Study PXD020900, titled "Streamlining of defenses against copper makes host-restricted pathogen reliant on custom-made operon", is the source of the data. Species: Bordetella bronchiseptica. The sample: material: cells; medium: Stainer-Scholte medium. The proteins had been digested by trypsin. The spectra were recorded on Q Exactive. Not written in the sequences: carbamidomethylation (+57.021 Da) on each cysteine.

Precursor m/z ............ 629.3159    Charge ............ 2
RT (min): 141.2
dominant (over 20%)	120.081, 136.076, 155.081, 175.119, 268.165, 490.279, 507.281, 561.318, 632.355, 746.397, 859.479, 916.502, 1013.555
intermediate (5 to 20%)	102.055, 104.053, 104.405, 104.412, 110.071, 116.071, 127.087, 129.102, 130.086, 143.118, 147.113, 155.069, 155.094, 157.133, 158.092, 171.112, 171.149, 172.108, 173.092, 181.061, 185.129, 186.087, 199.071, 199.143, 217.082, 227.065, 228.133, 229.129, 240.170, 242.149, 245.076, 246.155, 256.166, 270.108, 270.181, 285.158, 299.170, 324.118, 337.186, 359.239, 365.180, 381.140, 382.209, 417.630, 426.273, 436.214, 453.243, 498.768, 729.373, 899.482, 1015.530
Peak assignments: 175.119 = y1, 246.155 = y2, 359.239 = y3, 490.279 = y4, 561.318 = y5, 632.355 = y6, 746.397 = y7, 859.479 = y8, 916.502 = y9, 1013.555 = y10, 507.281 = y10 2+, 245.076 = b2, 158.092 = y1-NH3, 229.129 = y2-NH3, 729.373 = y7-NH3, 899.482 = y9-NH3, 498.768 = y10-NH3 2+, 227.065 = b2-H2O, 324.118 = b3-H2O, 381.140 = b4-H2O, 102.055 = a1, 217.082 = a2, 127.087 = int PG-CO, 143.118 = int GL-CO, 155.081 = int PG, 157.133 = int LA-CO, 171.112 = int GL, 185.129 = int LA, 186.087 = int NA, 228.133 = int LN, 268.165 = int PGL, 270.108 = int DPG, 285.158 = int GLN, 299.170 = int LNA, 382.209 = int PGLN, 453.243 = int PGLNA, 104.053 = immonium M
Likeliest peptide: EDPGLNAAMLAR
Confidence: 99%
Elemental formula: C52H88N16O18S
Calculated monoisotopic mass: 1256.6183 Da
Mass error: -0.9 ppm
Backbone bonds with an ion: 10 of 11
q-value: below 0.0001
Source protein: NlpB/DapX lipoprotein domain protein (L490_1485, A0ABR4RCK1)
Taxon: Bordetella bronchiseptica
Observed mass: 1256.617 Da
Order taken from the database: E1-D2